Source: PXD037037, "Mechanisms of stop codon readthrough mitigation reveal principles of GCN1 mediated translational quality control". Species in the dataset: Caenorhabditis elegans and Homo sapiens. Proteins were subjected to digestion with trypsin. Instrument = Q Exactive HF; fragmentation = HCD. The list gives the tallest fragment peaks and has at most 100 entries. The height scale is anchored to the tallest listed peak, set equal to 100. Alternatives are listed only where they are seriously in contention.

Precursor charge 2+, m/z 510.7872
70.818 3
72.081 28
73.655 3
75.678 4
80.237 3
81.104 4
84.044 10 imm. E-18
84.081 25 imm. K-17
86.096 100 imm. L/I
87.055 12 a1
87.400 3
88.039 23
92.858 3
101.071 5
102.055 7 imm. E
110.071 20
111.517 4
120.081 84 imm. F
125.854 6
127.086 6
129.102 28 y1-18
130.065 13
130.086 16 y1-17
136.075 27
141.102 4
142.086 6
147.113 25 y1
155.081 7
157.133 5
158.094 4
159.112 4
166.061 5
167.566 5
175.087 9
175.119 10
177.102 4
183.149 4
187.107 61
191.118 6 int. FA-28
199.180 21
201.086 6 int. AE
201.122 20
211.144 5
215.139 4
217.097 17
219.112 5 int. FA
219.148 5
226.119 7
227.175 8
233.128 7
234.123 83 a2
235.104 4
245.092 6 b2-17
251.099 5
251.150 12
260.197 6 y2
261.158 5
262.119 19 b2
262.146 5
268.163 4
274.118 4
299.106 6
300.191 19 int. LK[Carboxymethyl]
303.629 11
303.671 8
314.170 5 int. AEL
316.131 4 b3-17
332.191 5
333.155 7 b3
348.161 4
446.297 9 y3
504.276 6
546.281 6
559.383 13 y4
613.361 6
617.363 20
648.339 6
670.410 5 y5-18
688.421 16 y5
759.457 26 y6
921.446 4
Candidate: NFAELK[Carboxymethyl]IK
How sure: fair
Observed mass: 1019.560 Da